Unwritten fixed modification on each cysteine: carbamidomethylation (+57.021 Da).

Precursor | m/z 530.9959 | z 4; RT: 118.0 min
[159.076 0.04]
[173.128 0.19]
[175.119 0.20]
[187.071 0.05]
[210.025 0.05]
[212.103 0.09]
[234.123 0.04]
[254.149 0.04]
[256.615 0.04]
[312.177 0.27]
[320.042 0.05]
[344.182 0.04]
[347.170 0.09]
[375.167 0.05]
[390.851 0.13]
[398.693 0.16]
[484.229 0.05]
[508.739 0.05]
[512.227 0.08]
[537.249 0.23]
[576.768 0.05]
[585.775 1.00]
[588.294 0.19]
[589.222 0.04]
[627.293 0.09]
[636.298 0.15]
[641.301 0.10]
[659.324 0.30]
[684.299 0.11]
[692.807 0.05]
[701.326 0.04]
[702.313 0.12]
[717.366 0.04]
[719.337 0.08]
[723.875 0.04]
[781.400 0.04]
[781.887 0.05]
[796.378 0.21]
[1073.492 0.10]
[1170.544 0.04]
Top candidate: ADNFGTLMTPGGYHAFEHR
How sure: 99%
Formula: C94H133N27O28S | Error: +0.5 ppm | Matched intensity: 80% | Source protein: PvdN (pvdN, G3XCY5) | Position in protein: 296-314 | Neutral mass: 2119.954 Da
Fragment annotation: a_2 = 159.076 | y_1 = 175.119 | b_2 = 187.071 | internal-PGG = 212.103 | y_2 = 312.177 | internal-PGGY = 375.167 | y_10³⁺ = 390.851 | y_6²⁺ = 398.693 | y_8²⁺ = 508.739 | internal-PGGYH = 512.227 | y_9²⁺ = 537.249 | y_10-H2O²⁺ = 576.768 | y_10²⁺ = 585.775 | y_4 = 588.294 | b_6-NH3 = 589.222 | y_11-H2O²⁺ = 627.293 | y_11²⁺ = 636.298 | y_5 = 659.324 | y_12-H2O²⁺ = 692.807 | b_7-H2O = 701.326 | b_7-NH3 = 702.313 | b_7 = 719.337 | y_6 = 796.378 | y_9 = 1073.492 | y_10 = 1170.544

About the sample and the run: Biological source: Pseudomonas aeruginosa PAO1. Experimental condition: strain: PAO1; material: cell lysate; medium: iron-starvation medium. Protein cleavage by trypsin. For these measurements the instrument was Q Exactive.